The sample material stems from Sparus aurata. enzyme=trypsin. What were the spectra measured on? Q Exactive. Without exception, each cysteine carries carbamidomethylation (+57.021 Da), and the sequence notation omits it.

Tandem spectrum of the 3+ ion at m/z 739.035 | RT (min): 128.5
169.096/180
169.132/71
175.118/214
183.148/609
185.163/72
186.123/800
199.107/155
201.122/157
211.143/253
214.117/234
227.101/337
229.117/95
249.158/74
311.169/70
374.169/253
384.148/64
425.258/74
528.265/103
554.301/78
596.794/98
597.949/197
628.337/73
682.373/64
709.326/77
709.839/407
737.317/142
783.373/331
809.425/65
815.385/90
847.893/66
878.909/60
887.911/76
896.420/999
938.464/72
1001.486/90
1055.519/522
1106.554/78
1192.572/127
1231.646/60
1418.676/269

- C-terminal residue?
  Arginine [R].

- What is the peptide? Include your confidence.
  NVPIPEFPEHPFQEEHLR, 0.99

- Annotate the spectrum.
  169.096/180 unassigned
169.132/71 unassigned
175.118/214 y1
183.148/609 int(PI-CO)
185.163/72 unassigned
186.123/800 a2
199.107/155 int(PE-CO)
201.122/157 unassigned
211.143/253 int(PI)
214.117/234 b2
227.101/337 int(PE)
229.117/95 unassigned
249.158/74 unassigned
311.169/70 b3
374.169/253 int(PEF)
384.148/64 unassigned
425.258/74 y3
528.265/103 y8^2
554.301/78 y4
596.794/98 y9^2
597.949/197 unassigned
628.337/73 unassigned
682.373/64 unassigned
709.326/77 unassigned
709.839/407 y11^2
737.317/142 int(PEFPEH)
783.373/331 y12^2
809.425/65 unassigned
815.385/90 unassigned
847.893/66 y13^2
878.909/60 unassigned
887.911/76 y14-NH3^2
896.420/999 y14^2
938.464/72 unassigned
1001.486/90 y16^2
1055.519/522 y8
1106.554/78 unassigned
1192.572/127 y9
1231.646/60 unassigned
1418.676/269 y11